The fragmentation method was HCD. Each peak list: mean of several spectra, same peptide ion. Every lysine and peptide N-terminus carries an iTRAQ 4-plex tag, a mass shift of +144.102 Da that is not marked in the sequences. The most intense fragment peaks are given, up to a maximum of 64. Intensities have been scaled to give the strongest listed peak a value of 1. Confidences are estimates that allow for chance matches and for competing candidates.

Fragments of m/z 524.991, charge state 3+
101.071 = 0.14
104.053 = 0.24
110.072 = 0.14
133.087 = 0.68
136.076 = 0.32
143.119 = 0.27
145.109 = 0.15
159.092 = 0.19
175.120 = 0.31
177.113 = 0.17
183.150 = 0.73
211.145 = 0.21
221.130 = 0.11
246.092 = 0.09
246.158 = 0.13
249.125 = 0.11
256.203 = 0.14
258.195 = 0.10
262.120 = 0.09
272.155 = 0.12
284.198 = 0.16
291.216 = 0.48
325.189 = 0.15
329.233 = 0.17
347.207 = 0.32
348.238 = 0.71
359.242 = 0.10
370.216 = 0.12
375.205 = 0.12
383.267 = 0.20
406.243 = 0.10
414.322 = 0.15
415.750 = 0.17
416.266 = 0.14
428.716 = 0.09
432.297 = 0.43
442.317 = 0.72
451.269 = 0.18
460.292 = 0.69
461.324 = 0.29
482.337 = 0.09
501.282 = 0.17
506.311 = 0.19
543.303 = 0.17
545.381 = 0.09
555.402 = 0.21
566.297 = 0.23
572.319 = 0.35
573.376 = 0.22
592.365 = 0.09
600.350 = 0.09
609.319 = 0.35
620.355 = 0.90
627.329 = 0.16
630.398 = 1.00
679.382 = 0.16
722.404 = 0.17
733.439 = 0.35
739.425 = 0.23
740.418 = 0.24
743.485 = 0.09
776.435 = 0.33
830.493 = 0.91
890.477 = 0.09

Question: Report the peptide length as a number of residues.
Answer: The peptide is 13 residues long.

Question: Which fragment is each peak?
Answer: y1 175.120 | y3 359.242 | y4 506.311 | y5 620.355 | y6 733.439 | y7 830.493 | y7++ 415.750 | b1 246.158 | b2 347.207 | b3 460.292 | b4 573.376 | b5 630.398 | b6 743.485 | a3 432.297 | a4 545.381 | internal LIG 284.198 | internal PIN 325.189 | internal INF 375.205 | tag ion 145.109

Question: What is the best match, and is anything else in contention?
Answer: TTLIGIPINFIAR (confidence 99%)

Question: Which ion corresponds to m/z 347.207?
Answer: At m/z 347.207: b2, corresponding to the first 2 residues (TT), charge 1+.

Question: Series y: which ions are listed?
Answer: y1, y3, y4, y5, y6 and y7.

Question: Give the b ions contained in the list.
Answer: b1, b2, b3, b4, b5 and b6.